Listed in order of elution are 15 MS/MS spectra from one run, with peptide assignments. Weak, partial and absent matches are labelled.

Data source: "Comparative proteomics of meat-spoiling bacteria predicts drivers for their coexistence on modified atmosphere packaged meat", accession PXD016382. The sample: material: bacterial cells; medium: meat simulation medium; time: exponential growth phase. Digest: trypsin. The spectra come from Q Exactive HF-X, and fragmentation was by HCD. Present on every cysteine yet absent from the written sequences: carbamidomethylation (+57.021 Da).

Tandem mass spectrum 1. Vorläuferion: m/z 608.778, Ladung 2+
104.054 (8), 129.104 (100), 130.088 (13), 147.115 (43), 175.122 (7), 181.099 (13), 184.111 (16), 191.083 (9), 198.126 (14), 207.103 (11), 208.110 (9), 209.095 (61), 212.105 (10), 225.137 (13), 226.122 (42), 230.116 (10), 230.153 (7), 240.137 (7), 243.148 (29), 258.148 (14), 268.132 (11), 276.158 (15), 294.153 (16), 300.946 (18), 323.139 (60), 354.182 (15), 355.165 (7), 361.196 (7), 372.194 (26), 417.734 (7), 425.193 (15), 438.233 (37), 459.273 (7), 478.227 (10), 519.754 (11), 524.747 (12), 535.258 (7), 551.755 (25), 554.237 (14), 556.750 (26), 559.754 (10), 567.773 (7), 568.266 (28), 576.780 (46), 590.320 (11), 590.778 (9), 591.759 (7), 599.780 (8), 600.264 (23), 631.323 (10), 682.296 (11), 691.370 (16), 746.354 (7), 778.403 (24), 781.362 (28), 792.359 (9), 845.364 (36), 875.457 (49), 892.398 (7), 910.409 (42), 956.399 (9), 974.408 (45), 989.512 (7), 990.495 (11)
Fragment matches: [(129.104, "y1-H2O"), (576.780, "p-CH4SO++"), (974.408, "y7"), (147.115, "y1"), (226.122, "b2-NH3"), (910.409, "y7-CH4SO"), (845.364, "y6"), (243.148, "b2"), (781.362, "y6-CH4SO"), (372.194, "b3"), (551.755, "y8++"), (600.264, "p-NH3++"), (294.153, "y2"), (354.182, "b3-H2O"), (425.193, "y3"), (554.237, "y4"), (130.088, "y1-NH3"), (225.137, "b2-H2O"), (682.296, "y5"), (268.132, "b4++"), (519.754, "y8-CH4SO++"), (792.359, "b6"), (956.399, "y7-H2O"), (104.054, "Imm-M"), (230.153, "y2-CH4SO"), (355.165, "b3-NH3"), (535.258, "b4"), (361.196, "y3-CH4SO")]
Sequence: NKEYQEMM[+15.9949]K (confidence 90%); alternatively NKEYQEM[+15.9949]MK (confidence 5%)
Monoisotopic mass: 1215.5264 Da | Organism: Carnobacterium maltaromaticum | Peptide ends: one end was not made by the enzyme

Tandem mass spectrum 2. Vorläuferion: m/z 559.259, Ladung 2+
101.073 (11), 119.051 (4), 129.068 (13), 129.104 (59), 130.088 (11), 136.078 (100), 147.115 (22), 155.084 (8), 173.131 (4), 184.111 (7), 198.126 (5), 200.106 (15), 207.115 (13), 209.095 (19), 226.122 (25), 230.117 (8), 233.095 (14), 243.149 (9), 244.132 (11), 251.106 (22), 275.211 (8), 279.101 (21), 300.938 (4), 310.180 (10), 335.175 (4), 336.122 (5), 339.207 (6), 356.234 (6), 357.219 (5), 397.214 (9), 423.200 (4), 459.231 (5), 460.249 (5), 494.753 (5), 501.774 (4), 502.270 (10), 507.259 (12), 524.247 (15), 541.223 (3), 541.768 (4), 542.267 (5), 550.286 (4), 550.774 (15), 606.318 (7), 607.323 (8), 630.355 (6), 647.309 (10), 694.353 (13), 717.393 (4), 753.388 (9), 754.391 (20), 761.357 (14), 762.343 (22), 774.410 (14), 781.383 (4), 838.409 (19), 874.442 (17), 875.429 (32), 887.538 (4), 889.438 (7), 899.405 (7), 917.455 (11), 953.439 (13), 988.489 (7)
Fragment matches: [(136.078, "Imm-Y"), (129.104, "y1-H2O"), (147.115, "y1"), (251.106, "a2"), (279.101, "b2"), (838.409, "y8"), (524.247, "y4"), (774.410, "y8-CH4SO"), (953.439, "y9"), (694.353, "y6"), (130.088, "y1-NH3"), (889.438, "y9-CH4SO"), (630.355, "y6-CH4SO"), (336.122, "b3"), (460.249, "y4-CH4SO"), (423.200, "y3"), (781.383, "y7")]
Sequence: YDGSGITM[+15.9949]EK picked at isotope +1 (confidence 99%)
Monoisotopic mass: 1115.4805 Da | Organism: Carnobacterium maltaromaticum

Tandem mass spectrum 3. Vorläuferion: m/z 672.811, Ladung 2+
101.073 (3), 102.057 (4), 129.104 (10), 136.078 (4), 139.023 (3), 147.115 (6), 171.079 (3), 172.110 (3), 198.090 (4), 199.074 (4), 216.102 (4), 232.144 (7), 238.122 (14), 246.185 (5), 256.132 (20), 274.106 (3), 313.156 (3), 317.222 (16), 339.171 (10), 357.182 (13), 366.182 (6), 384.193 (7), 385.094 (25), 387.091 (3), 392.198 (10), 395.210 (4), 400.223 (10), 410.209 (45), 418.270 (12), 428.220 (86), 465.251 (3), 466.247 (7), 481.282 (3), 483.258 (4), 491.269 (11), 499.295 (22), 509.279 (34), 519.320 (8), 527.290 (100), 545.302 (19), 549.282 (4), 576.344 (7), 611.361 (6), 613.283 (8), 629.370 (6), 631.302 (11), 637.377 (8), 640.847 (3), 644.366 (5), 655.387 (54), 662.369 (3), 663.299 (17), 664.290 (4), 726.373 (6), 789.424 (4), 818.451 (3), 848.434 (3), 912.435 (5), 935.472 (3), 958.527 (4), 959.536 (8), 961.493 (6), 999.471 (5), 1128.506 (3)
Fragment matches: [(663.299, "p-H2O++"), (613.283, "y5"), (232.144, "y2"), (466.247, "y4"), (726.373, "y6"), (999.471, "y9"), (912.435, "y8"), (199.074, "b2-NH3"), (102.057, "Imm-E"), (136.078, "Imm-Y"), (395.210, "y3"), (216.102, "b2"), (549.282, "y5-CH4SO"), (198.090, "b2-H2O"), (848.434, "y8-CH4SO"), (662.369, "y6-CH4SO"), (1128.506, "y10"), (101.073, "a1"), (935.472, "y9-CH4SO")]
Sequence: QSESGEIM[+15.9949]AYGR picked at isotope +1 (confidence 90%)
Monoisotopic mass: 1342.5823 Da | Organism: Carnobacterium maltaromaticum

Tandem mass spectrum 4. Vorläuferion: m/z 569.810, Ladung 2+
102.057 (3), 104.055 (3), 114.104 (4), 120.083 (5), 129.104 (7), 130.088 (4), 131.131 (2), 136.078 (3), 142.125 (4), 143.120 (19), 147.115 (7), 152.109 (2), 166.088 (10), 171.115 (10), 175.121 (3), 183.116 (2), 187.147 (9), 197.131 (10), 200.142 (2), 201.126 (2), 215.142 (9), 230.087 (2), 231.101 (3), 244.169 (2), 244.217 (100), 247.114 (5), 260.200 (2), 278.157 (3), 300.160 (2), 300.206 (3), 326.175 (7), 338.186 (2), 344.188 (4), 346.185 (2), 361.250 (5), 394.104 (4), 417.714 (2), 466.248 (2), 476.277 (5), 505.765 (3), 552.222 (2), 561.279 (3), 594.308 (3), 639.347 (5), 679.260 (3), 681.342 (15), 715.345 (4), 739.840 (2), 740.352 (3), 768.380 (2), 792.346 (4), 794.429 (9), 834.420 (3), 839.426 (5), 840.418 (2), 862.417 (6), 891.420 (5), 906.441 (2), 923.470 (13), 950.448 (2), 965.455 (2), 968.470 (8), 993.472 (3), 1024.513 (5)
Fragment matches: [(681.342, "y5"), (923.470, "y7"), (197.131, "b2-H2O"), (187.147, "a2"), (215.142, "b2"), (794.429, "y6"), (326.175, "b3-H2O"), (1024.513, "y8"), (344.188, "b3"), (136.078, "Imm-Y"), (175.121, "y1"), (102.057, "Imm-E"), (594.308, "y4"), (466.248, "y3"), (338.186, "y2"), (906.441, "y7-NH3")]
Sequence: LTEISQQYR picked at isotope +1 (confidence 99%)
Monoisotopic mass: 1136.5826 Da | Organism: Carnobacterium maltaromaticum

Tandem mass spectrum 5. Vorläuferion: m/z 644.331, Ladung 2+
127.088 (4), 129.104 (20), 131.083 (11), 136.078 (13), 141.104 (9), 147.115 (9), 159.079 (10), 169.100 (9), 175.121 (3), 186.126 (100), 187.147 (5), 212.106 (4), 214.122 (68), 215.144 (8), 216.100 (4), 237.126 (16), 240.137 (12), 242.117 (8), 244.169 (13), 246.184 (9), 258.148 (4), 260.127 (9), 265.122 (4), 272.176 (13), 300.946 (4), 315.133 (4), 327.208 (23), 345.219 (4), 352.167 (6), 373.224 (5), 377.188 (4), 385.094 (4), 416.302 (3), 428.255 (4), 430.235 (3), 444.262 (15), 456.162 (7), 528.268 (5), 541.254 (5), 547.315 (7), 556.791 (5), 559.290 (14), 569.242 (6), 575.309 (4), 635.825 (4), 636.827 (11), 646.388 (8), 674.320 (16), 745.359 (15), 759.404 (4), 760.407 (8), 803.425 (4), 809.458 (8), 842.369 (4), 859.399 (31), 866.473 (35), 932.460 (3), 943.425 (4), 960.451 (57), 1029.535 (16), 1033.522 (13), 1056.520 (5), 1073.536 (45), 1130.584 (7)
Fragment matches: [(186.126, "a2"), (214.122, "b2"), (960.451, "y9"), (1073.536, "y10"), (859.399, "y8"), (327.208, "b3"), (674.320, "y6"), (444.262, "y4"), (745.359, "y7"), (559.290, "y5"), (272.176, "y2"), (215.144, "internal LT"), (373.224, "y3"), (187.147, "internal LT-CO"), (528.268, "y10-H2O++"), (943.425, "y9-NH3"), (842.369, "y8-NH3"), (216.100, "internal TN"), (428.255, "b4"), (175.121, "y1")]
Sequence: NVLTNADDATPR picked at isotope +1 (confidence 99%)
Monoisotopic mass: 1285.6262 Da | Organism: Carnobacterium maltaromaticum

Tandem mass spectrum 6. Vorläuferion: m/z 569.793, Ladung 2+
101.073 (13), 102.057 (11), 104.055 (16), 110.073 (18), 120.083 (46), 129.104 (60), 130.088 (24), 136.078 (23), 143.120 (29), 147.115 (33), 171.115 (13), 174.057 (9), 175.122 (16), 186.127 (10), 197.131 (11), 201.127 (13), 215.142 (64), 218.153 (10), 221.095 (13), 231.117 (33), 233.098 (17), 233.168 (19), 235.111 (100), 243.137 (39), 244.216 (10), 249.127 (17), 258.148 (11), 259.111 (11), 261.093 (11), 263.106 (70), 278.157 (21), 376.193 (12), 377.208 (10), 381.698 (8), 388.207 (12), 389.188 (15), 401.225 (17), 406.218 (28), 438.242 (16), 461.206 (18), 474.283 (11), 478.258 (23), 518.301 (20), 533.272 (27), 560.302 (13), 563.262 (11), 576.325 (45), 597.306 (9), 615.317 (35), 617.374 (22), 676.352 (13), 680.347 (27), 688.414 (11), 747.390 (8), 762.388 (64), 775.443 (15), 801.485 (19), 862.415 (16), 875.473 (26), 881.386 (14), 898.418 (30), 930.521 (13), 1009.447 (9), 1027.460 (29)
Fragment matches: [(235.111, "a2"), (263.106, "b2"), (762.388, "y6"), (129.104, "y1-H2O"), (120.083, "Imm-F"), (615.317, "y5"), (147.115, "y1"), (231.117, "y4-NH3++"), (875.473, "y7"), (130.088, "y1-NH3"), (478.258, "y4"), (110.073, "Imm-H"), (862.415, "b7"), (438.242, "y7++"), (376.193, "b3"), (102.057, "Imm-E"), (258.148, "y2-H2O"), (377.208, "y3"), (597.306, "y5-H2O"), (381.698, "y6++")]
Sequence: DFIFHTTEK picked at isotope +1 (confidence 99%)
Monoisotopic mass: 1136.5502 Da | Organism: Carnobacterium maltaromaticum

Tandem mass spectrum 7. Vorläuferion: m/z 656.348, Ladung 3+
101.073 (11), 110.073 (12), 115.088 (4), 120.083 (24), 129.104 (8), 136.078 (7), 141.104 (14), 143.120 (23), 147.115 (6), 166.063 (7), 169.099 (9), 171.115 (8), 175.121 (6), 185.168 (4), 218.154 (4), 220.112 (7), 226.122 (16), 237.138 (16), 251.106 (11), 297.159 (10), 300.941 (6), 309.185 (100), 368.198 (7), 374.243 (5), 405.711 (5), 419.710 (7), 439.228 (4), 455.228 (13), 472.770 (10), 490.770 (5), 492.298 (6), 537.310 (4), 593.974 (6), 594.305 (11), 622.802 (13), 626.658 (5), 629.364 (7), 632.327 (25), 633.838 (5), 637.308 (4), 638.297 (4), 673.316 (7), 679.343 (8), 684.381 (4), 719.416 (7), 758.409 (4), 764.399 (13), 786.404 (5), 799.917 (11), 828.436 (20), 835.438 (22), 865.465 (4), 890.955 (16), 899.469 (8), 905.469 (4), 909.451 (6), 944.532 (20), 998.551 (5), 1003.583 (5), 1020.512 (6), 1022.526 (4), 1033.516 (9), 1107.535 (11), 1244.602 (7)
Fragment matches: [(120.083, "Imm-F"), (835.438, "y15++"), (890.955, "y16-NH3++"), (141.104, "a2"), (622.802, "y10++"), (764.399, "y13++"), (110.073, "Imm-H"), (1107.535, "y9"), (799.917, "y14++"), (101.073, "Imm-Q"), (297.159, "b3"), (169.099, "b2"), (899.469, "y16++"), (679.343, "y11++"), (368.198, "b4"), (1244.602, "y10"), (629.364, "y5"), (175.121, "y1"), (1020.512, "y8"), (492.298, "y4"), (905.469, "y7"), (758.409, "y6")]
Sequence: APQAAGIIHSDFEHGFIR picked at isotope +1 (confidence 99%)
Monoisotopic mass: 1964.9857 Da | Organism: Carnobacterium maltaromaticum

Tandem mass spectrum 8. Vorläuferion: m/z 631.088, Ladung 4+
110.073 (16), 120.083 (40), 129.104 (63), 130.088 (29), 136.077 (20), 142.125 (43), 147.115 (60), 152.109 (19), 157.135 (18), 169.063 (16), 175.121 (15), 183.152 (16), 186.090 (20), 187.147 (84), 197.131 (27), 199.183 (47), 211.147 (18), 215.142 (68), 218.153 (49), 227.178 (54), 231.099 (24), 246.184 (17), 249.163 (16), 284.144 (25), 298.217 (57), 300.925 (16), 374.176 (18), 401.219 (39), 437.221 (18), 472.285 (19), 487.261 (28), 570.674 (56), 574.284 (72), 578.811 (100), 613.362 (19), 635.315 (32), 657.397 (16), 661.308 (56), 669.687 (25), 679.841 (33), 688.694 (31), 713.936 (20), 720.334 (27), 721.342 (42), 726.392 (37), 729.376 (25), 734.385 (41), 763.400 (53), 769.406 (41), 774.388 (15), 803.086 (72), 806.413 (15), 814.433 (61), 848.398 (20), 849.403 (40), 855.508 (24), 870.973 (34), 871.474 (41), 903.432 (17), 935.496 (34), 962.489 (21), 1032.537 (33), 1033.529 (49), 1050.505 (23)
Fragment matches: [(578.811, "y9++"), (187.147, "a2"), (803.086, "y21+++"), (215.142, "b2"), (129.104, "y1-H2O"), (814.433, "y14++"), (147.115, "y1"), (218.153, "y2"), (871.474, "y7"), (769.406, "y20+++"), (120.083, "Imm-F"), (726.392, "y19+++"), (870.973, "y15++"), (935.496, "y16++"), (1032.537, "y18++"), (679.841, "y11++"), (688.694, "y18+++"), (130.088, "y1-NH3"), (197.131, "b2-H2O"), (729.376, "y12++"), (669.687, "y17+++"), (231.099, "internal TE"), (962.489, "b17-H2O++"), (136.077, "Imm-Y"), (437.221, "internal EIGH"), (110.073, "Imm-H")]
Sequence: LTEIGHEIGLVSDERYETFLAK picked at isotope +1 (confidence 99%)
Monoisotopic mass: 2519.2908 Da | Organism: Carnobacterium maltaromaticum

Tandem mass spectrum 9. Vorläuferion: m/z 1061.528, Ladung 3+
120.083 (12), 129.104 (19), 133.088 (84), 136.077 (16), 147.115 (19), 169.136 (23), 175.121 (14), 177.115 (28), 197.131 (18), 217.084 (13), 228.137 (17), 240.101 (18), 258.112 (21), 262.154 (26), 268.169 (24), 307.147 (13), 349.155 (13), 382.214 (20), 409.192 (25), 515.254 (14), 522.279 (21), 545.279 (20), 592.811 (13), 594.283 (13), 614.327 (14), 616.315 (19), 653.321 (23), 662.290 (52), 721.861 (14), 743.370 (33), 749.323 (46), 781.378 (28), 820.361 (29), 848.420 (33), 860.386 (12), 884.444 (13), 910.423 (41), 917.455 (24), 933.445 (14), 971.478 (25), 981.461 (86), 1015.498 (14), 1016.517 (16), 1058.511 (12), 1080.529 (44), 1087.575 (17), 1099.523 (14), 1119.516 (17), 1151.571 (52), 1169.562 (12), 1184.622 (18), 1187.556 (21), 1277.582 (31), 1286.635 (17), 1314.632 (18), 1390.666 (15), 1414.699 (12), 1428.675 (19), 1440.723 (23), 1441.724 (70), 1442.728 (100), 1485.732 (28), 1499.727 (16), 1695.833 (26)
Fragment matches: [(981.461, "y8"), (1151.571, "y10"), (1080.529, "y9"), (910.423, "y7"), (848.420, "y15++"), (743.370, "b6"), (781.378, "y6"), (1485.732, "b13"), (262.154, "y2"), (1695.833, "y15"), (971.478, "b8"), (409.192, "y3"), (268.169, "internal APV"), (653.321, "y5"), (169.136, "internal PV-CO"), (1187.556, "b10"), (522.279, "y4"), (258.112, "internal EQ"), (382.214, "internal PVAN"), (545.279, "internal PVANY"), (616.315, "internal PVANYA"), (1428.675, "y12"), (1314.632, "y11"), (240.101, "internal EQ-H2O"), (197.131, "internal PV"), (1087.575, "y10-CH4SO"), (228.137, "internal VQ"), (1286.635, "b11"), (136.077, "Imm-Y"), (1499.727, "y13"), (175.121, "y1"), (1015.498, "b18++"), (217.084, "internal SE"), (349.155, "internal ANY"), (594.283, "b10++"), (1414.699, "b12"), (1058.511, "b9")]
Sequence: EEVKEQDISEVQAPVANYAVAEQMLM[+15.9949]SR picked at isotope +2 (confidence 98%)
Monoisotopic mass: 3179.5115 Da | Organism: Carnobacterium maltaromaticum

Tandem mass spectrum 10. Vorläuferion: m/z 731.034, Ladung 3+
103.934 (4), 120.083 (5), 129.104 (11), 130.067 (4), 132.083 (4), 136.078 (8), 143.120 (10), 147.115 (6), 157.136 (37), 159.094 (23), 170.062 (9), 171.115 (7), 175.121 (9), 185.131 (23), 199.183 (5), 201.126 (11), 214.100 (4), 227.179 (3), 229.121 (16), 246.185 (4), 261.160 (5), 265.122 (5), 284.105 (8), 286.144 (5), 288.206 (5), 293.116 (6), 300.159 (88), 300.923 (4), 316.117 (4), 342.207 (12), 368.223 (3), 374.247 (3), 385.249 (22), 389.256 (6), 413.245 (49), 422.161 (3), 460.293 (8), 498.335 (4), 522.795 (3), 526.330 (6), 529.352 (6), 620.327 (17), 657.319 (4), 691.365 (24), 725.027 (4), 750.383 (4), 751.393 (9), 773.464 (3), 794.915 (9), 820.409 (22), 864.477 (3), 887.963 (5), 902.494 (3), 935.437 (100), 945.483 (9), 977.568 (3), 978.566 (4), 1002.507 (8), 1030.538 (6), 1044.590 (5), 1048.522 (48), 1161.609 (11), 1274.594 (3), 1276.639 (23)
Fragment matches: [(159.094, "Imm-W"), (129.104, "y1-H2O"), (794.915, "y14++"), (751.393, "y13++"), (945.483, "y17++"), (284.105, "b2-NH3"), (1002.507, "y18++"), (147.115, "y1"), (1030.538, "y9"), (887.963, "y16++"), (246.185, "y2"), (725.027, "p-NH3+++"), (902.494, "y8"), (773.464, "y7")]
Sequence: WNDSVSDEVKQEVDEALVK picked at isotope +1 (confidence 90%)
Monoisotopic mass: 2189.0488 Da | Organism: Carnobacterium maltaromaticum

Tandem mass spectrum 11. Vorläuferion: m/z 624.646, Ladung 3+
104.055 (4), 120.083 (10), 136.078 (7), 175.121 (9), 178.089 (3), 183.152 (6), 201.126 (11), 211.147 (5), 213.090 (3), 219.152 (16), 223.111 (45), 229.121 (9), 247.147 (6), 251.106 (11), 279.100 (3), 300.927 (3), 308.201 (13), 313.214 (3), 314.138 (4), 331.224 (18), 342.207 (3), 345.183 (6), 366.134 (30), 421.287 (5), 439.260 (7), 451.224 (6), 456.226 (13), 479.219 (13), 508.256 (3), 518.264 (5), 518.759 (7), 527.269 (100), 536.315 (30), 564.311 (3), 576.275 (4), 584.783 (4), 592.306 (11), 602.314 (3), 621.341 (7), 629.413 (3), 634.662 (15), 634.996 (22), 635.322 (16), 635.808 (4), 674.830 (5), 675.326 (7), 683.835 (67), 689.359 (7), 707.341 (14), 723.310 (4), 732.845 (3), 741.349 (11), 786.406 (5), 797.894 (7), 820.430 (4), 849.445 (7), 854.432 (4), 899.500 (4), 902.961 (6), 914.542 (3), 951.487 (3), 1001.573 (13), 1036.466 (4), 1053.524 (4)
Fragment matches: [(707.341, "y6"), (175.121, "y1"), (621.341, "b6"), (820.430, "y7"), (104.055, "Imm-M"), (951.487, "y8"), (508.256, "b5"), (602.314, "b12-H2O++")]
Sequence: AGHEIIPDSMIGCMLAR picked at isotope +1 (confidence 65%)

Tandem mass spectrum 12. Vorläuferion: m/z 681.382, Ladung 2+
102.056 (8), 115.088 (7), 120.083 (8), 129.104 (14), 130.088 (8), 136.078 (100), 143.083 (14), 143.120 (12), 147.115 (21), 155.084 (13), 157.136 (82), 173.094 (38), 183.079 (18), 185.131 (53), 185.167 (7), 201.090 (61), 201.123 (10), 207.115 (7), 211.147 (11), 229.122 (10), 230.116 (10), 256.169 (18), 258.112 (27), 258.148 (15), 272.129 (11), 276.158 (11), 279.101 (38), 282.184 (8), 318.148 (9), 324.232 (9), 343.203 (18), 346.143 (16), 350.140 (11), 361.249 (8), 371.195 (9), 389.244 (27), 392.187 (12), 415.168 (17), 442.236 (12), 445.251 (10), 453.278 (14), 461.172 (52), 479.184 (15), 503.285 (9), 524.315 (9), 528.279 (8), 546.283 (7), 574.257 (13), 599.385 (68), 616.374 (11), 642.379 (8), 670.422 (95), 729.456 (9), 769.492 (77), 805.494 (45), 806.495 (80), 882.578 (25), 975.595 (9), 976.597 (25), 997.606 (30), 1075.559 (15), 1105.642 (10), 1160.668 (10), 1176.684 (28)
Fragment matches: [(136.078, "Imm-Y"), (670.422, "y6"), (769.492, "y7"), (599.385, "y5"), (201.090, "b2"), (461.172, "b4-H2O"), (173.094, "a2"), (279.101, "internal YD"), (997.606, "y9"), (389.244, "y3"), (882.578, "y8"), (147.115, "y1"), (183.079, "b2-H2O"), (346.143, "b3-H2O"), (258.148, "y2-H2O"), (479.184, "b4"), (453.278, "internal PILE"), (129.104, "y1-H2O"), (574.257, "b5-H2O"), (392.187, "internal YDL"), (350.140, "internal AYD"), (211.147, "internal PI"), (276.158, "y2"), (1160.668, "y10"), (229.122, "internal DL"), (324.232, "internal PIL"), (102.056, "a1"), (282.184, "internal API"), (130.088, "y1-NH3")]
Sequence: EAYDLVAPILEK picked at isotope +1 (confidence 99%)
Monoisotopic mass: 1359.7286 Da | Organism: Carnobacterium maltaromaticum

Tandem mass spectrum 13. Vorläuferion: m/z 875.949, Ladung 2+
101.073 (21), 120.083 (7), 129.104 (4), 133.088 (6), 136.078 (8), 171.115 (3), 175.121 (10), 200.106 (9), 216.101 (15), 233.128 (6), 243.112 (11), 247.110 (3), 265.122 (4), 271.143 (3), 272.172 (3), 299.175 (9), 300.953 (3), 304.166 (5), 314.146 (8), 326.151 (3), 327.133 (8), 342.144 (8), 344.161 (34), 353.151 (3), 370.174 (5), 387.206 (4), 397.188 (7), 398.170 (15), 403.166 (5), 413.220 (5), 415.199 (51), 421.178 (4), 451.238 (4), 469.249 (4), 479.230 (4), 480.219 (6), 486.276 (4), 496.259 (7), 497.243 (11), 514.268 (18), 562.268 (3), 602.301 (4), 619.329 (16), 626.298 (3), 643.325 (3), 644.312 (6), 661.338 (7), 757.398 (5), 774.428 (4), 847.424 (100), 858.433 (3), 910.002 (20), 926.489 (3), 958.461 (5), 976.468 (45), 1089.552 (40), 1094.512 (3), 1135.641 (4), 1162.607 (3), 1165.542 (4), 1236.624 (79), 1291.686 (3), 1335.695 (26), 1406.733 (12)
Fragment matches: [(847.424, "y7"), (1236.624, "y10"), (415.199, "b4"), (976.468, "y8"), (1089.552, "y9"), (344.161, "b3"), (1335.695, "y11"), (101.073, "Imm-Q"), (514.268, "b5"), (619.329, "y5"), (398.170, "b4-NH3"), (216.101, "b2"), (1406.733, "y12"), (497.243, "b5-NH3"), (243.112, "internal NQ"), (175.121, "y1"), (200.106, "internal QA"), (299.175, "internal QAV"), (327.133, "b3-NH3"), (661.338, "b6"), (397.188, "b4-H2O"), (496.259, "b5-H2O"), (120.083, "Imm-F"), (480.219, "y8-NH3++"), (644.312, "b6-NH3"), (958.461, "y8-H2O"), (413.220, "internal NQAV"), (304.166, "y2"), (757.398, "b7-NH3"), (486.276, "a5"), (451.238, "y3"), (602.301, "y5-NH3"), (774.428, "b7"), (387.206, "a4"), (643.325, "b6-H2O"), (326.151, "b3-H2O"), (171.115, "internal AV")]
Sequence: TNQAVFLEPMPAFER picked at isotope +1 (confidence 99%)
Monoisotopic mass: 1748.8556 Da | Organism: Carnobacterium maltaromaticum

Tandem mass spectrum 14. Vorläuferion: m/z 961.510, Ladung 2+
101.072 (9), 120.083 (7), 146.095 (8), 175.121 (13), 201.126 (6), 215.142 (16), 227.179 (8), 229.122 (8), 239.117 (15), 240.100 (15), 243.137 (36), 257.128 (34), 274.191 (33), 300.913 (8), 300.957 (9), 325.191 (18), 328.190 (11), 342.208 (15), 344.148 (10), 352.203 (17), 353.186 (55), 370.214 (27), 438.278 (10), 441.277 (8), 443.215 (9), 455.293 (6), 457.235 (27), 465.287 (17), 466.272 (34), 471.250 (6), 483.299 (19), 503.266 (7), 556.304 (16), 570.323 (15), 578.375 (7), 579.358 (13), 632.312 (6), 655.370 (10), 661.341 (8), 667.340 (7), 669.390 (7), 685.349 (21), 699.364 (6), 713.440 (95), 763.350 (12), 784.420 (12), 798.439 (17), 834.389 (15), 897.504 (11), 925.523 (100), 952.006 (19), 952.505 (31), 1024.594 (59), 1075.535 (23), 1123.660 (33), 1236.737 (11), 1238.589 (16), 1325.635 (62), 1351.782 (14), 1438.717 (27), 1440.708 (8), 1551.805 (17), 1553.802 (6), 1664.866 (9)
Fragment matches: [(1325.635, "y11"), (353.186, "b3-NH3"), (257.128, "b2"), (466.272, "b4-NH3"), (274.191, "y2"), (952.505, "p-H2O++ isotope"), (1438.717, "y12"), (370.214, "b3"), (1075.535, "y9"), (952.006, "p-H2O++"), (483.299, "b4"), (1551.805, "y13"), (352.203, "b3-H2O"), (465.287, "b4-H2O"), (1238.589, "y10"), (834.389, "y7"), (239.117, "b2-H2O"), (240.100, "b2-NH3"), (175.121, "y1"), (579.358, "b5-NH3"), (763.350, "y6"), (101.072, "a1"), (227.179, "internal IL"), (578.375, "b5-H2O"), (503.266, "y4"), (201.126, "internal IS"), (632.312, "y5")]
Sequence: QQILISYLQAMENDVR picked at isotope +1 (confidence 99%)
Monoisotopic mass: 1919.9775 Da | Organism: Carnobacterium maltaromaticum

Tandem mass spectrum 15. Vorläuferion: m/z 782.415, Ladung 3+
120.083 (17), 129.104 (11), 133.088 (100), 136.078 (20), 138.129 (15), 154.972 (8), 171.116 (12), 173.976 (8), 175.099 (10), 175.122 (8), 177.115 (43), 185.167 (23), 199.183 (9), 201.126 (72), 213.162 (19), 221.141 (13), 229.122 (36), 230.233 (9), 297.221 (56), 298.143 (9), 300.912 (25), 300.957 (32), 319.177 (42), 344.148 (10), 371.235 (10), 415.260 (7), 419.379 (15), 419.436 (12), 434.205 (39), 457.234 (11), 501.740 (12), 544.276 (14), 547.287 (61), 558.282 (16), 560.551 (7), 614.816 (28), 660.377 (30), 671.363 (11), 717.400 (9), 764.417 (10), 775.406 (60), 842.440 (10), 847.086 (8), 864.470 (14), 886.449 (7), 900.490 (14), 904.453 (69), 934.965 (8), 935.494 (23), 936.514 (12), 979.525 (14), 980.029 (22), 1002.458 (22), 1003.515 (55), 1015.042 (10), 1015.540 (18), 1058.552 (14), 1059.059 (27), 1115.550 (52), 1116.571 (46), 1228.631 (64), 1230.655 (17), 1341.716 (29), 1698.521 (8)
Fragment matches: [(201.126, "a2"), (904.453, "y8"), (1228.631, "b12"), (547.287, "y5"), (775.406, "y7"), (1003.515, "y9"), (1115.550, "b11"), (319.177, "y3"), (434.205, "y4"), (229.122, "b2"), (660.377, "y6"), (1341.716, "b13"), (614.816, "b12++"), (1059.059, "y20++ isotope"), (185.167, "internal IV-CO"), (1002.458, "b10"), (980.029, "y18++ isotope"), (213.162, "internal IV"), (1015.540, "y19++ isotope"), (558.282, "b11++"), (900.490, "y16++"), (1058.552, "y20++"), (979.525, "y18++"), (501.740, "b10++"), (671.363, "b13++"), (457.234, "internal IVED"), (344.148, "internal VED"), (1015.042, "y19++"), (298.143, "b3-H2O"), (175.122, "y1"), (886.449, "y8-H2O")]
Sequence: DLSASAADRDIIIVEDIIDSGR picked at isotope +1 (confidence 99%)
Monoisotopic mass: 2343.1918 Da | Organism: Carnobacterium maltaromaticum